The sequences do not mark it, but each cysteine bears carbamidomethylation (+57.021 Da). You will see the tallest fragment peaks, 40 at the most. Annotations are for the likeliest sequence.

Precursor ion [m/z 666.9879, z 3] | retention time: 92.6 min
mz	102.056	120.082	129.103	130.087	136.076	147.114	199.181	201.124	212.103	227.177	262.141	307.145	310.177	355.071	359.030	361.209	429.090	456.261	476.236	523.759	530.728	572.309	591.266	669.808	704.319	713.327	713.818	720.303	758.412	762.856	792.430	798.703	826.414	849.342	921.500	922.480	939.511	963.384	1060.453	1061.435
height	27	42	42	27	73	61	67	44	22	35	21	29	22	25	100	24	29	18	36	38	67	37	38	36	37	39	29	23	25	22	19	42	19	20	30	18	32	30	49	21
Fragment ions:
* 102.06 = immonium E
* 120.08 = immonium F
* 129.10 = y1-H2O
* 130.09 = y1-NH3
* 147.11 = y1
* 199.18 = a2
* 212.10 = int PN
* 227.18 = b2
* 262.14 = y2
* 361.21 = y3
* 476.24 = y4
* 530.73 = y9²⁺
* 591.27 = y5
* 720.30 = y6
* 792.43 = b7
* 849.34 = y7
* 921.50 = b8-H2O
* 922.48 = b8-NH3
* 939.51 = b8
* 963.38 = y8
* 1060.45 = y9
Ranking:
* ILVNHQSFPNEEN(deam)DVDK (prob. 0.99)
Chemical formula: C86H131N23O32
Share of listed intensity explained: 52%
Cleavages seen: 11 of 16
Protein: Ras-related protein Rab-32 (RAB32, Q13637)
Taxon: Homo sapiens
Precursor neutral mass: 1997.942 Da
Residues whose order the peaks leave open: V3-S7

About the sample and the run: Organism of origin: Homo sapiens. Sample conditions: material: colorectal tissue, microdissected cells (FFPE); clinical group: adenoma. Protein digestion was performed with trypsin. Fragmentation type: HCD.